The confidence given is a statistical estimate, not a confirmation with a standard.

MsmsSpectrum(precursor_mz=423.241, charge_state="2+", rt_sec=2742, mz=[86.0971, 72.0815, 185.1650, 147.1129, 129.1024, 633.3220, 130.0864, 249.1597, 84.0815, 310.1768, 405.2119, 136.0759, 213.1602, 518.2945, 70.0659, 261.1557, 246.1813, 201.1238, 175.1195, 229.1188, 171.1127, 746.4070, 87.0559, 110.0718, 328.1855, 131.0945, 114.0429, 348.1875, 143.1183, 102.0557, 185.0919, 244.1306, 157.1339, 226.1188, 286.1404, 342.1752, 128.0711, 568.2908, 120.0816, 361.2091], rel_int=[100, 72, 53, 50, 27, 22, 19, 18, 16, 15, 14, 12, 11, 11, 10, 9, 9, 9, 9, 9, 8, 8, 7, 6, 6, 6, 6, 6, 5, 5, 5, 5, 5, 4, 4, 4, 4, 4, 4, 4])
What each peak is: 147.1129: y1; 261.1557: y2; 348.1875: y3; 405.2119: y4; 518.2945: y5; 633.3220: y6; 746.4070: y7; 213.1602: b2; 328.1855: b3; 129.1024: y1-H2O; 130.0864: y1-NH3; 244.1306: y2-NH3; 310.1768: b3-H2O; 185.1650: a2; 143.1183: int. LG-CO; 171.1127: int. LG; 201.1238: int. LD-CO; 229.1188: int. LD; 286.1404: int. DLG; 72.0815: imm(V); 84.0815: imm(K-NH3); 86.0971: imm(L/I); 87.0559: imm(N)
Top candidate: VLDLGSNK
How sure: 99%
PTMs: none
Theoretical neutral mass: 844.4654 Da
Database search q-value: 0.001
Organism: Caenorhabditis elegans

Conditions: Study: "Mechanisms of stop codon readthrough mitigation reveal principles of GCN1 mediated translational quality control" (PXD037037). Organisms in this study: Caenorhabditis elegans and Homo sapiens. Protease for the digest: trypsin. These are HCD spectra acquired on Q Exactive HF.